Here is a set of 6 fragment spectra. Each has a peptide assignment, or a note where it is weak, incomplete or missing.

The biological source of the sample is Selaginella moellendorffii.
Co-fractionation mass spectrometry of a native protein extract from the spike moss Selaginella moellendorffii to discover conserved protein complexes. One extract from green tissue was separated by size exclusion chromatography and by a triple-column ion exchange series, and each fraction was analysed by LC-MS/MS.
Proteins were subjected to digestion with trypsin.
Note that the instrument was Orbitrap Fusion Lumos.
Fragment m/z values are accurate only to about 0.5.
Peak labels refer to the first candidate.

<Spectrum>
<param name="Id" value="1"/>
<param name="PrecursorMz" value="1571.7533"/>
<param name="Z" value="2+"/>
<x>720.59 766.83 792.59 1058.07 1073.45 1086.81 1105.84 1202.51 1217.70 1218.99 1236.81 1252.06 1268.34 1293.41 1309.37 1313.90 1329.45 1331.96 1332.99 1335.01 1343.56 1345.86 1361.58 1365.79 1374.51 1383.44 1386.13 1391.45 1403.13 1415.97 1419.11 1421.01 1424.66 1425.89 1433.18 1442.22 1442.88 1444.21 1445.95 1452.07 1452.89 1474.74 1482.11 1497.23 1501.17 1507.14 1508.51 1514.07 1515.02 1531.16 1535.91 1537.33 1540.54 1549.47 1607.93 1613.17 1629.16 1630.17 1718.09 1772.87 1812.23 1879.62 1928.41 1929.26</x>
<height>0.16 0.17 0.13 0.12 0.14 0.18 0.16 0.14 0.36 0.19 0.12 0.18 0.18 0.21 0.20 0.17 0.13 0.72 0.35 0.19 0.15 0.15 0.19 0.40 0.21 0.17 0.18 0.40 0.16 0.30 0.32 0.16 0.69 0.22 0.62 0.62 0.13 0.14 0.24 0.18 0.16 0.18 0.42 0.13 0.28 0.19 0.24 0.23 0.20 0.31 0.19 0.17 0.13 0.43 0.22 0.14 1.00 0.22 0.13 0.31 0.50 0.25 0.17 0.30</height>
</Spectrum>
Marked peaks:
1812.23  y17
1217.70  b11
1331.96  b12
1629.16  b15
1929.26  b18
720.59  b7-NH3
1313.90  b12-H2O
1332.99  b12 iso1
1630.17  b15 iso1
Matches:
#1 GPIENLLDHLDNPTVNN[Deamidated]AWAYATNFTPGS: 0.30
#2 GPIENLLDHLDNPTVN[Deamidated]NAWAYATNFTPGS: 0.15
#3 GPIENLLDHLDNPTVNNAWAYATNFTPGS via the M+1 peak: 0.05
#4 something unlisted: 0.50
The 1 Da shift has two readings: isotope or deamidation.

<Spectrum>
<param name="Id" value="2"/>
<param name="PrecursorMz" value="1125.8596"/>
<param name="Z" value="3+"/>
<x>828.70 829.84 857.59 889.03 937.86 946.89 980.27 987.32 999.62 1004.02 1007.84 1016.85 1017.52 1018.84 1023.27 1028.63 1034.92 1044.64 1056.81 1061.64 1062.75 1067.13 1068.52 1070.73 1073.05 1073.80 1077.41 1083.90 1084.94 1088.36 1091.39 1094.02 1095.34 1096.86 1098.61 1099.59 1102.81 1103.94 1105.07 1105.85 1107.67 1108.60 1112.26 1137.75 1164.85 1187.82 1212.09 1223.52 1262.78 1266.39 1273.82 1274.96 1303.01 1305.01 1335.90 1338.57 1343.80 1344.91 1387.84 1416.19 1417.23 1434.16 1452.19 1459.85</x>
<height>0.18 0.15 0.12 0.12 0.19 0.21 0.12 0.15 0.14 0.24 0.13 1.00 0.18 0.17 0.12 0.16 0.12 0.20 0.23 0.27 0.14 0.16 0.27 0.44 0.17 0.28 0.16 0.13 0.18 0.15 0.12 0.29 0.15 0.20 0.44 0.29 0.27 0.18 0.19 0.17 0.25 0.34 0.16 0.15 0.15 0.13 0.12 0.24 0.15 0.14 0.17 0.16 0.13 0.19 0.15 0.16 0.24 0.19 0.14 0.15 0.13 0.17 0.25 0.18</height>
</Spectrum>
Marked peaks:
1016.85  y20^2
1073.05  y21^2
1273.82  y25^2
1416.19  b28^2
1098.61  b11-NH3
1099.59  b11-NH3 iso1
Matches:
#1 VSAVTDQQTGQDIGTTQNDLDDDEGGGLALNAR via the M+1 peak: 0.50
#2 something unlisted: 0.50

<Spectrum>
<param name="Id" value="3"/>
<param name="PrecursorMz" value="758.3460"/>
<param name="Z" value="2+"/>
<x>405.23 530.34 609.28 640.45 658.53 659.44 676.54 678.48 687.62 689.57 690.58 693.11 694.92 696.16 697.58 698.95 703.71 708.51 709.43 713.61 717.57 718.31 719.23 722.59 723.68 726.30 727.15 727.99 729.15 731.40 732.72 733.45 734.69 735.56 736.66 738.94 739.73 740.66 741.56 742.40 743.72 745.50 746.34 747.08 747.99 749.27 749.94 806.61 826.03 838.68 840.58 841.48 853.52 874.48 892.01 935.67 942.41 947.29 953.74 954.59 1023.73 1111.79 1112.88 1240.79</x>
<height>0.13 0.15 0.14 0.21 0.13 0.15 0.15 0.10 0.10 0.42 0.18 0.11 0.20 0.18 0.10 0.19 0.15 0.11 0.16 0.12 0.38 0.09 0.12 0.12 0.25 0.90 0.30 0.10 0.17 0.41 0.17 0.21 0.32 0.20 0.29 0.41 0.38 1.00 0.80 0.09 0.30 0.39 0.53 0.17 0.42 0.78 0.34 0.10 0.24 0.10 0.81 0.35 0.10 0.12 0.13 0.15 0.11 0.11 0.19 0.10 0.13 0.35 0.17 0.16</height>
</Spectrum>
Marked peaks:
640.45  y5
840.58  y7
953.74  y8
1111.79  y10
1240.79  y11
405.23  b3
676.54  b6
658.53  b6-H2O
659.44  b6-NH3
745.50  b7-H2O
749.27  p-H2O^2
841.48  y7 iso1
954.59  y8 iso1
1112.88  y10 iso1
Matches:
#1 M[Oxidation]QEGTLSLM[Dioxidation]QMAK: 0.20
#2 M[Oxidation]QEGTLSLMQM[Dioxidation]AK: 0.10
#3 something unlisted: 0.70
These differ only in where the modification sits.

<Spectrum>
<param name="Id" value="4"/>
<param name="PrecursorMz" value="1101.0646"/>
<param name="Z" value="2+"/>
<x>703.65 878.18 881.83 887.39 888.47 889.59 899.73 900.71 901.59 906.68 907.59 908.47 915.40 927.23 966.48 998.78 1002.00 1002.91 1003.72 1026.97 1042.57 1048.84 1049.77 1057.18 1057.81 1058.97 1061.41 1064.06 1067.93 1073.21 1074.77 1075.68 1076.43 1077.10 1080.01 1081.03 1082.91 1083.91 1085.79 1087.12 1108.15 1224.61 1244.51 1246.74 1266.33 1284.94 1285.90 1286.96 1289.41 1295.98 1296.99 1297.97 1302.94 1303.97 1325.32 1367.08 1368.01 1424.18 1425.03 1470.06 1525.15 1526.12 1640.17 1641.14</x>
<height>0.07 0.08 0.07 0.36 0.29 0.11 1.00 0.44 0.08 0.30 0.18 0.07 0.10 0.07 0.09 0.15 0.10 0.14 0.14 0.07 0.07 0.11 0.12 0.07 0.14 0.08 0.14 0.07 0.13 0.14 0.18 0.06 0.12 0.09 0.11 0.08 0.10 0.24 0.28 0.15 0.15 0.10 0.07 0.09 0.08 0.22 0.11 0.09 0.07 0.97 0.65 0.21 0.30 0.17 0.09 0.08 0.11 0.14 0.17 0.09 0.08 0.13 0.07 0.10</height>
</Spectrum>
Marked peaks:
703.65  y7
899.73  y9
998.78  y10
1085.79  y11
1295.98  y13
1367.08  y14
1525.15  y16
1640.17  y17
906.68  b9
1003.72  b10
1302.94  b13
881.83  y9-H2O
1284.94  b13-H2O
900.71  y9 iso1
907.59  b9 iso1
1285.90  b13-H2O iso1
1296.99  y13 iso1
1303.97  b13 iso1
Matches:
#1 GM[Dioxidation]EVIDTGAPLSVPVGEATLGR: 0.35
#2 something unlisted: 0.65

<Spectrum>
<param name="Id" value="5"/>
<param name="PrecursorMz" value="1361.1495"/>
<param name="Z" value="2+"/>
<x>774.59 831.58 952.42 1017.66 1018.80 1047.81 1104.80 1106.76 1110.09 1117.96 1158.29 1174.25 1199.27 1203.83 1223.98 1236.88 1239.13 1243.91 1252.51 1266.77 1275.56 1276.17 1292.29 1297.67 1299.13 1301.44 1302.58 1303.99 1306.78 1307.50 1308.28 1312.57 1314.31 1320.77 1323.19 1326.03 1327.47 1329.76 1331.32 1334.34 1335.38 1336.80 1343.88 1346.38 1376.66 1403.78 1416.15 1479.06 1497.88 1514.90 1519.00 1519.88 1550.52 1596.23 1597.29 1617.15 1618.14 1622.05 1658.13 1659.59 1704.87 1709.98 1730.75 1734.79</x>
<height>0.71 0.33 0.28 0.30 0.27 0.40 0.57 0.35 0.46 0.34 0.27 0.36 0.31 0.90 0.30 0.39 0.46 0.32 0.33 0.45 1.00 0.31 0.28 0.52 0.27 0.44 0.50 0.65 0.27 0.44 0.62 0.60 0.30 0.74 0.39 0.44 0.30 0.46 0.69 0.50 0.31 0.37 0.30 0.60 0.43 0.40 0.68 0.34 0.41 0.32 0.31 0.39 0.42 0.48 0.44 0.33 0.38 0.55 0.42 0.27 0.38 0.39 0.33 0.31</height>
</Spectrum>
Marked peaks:
774.59  y7
1017.66  y10
1104.80  y11
1203.83  y12
1416.15  y14
1306.78  b13
1519.00  b15
1618.14  b16
Matches:
#1 NMITGAAQM[Dioxidation]DGAILVVSGADGPM[Oxidation]PQTK: 0.25
#2 NM[Dioxidation]ITGAAQMDGAILVVSGADGPM[Oxidation]PQTK: 0.10
#3 something unlisted: 0.65
These differ only in where the modification sits.

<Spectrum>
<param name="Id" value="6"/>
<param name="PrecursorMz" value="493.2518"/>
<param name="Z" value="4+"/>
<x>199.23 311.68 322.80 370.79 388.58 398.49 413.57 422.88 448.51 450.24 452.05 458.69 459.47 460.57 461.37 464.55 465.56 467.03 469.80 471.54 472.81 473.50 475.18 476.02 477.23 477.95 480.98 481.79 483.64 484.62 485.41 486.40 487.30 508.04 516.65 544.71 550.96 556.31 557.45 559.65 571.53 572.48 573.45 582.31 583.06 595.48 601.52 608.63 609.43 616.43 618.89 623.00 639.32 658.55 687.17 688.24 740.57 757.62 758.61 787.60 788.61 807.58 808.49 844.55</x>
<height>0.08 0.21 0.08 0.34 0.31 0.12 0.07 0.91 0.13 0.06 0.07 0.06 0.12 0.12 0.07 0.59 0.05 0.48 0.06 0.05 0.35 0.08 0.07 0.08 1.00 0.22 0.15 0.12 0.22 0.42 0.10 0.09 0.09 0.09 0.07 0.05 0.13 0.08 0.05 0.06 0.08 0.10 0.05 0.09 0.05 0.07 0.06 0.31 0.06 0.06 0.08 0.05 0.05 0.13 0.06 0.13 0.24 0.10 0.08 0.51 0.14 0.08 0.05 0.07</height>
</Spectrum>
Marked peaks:
398.49  y7^2
467.03  y8^2
311.68  y8^3
582.31  y10^2
388.58  y10^3
639.32  y11^2
688.24  y12^2
550.96  y14^3
469.80  b8^2
Matches:
#1 DGM[Oxidation]KFPDMVHALKPNPR via the M+1 peak: 0.98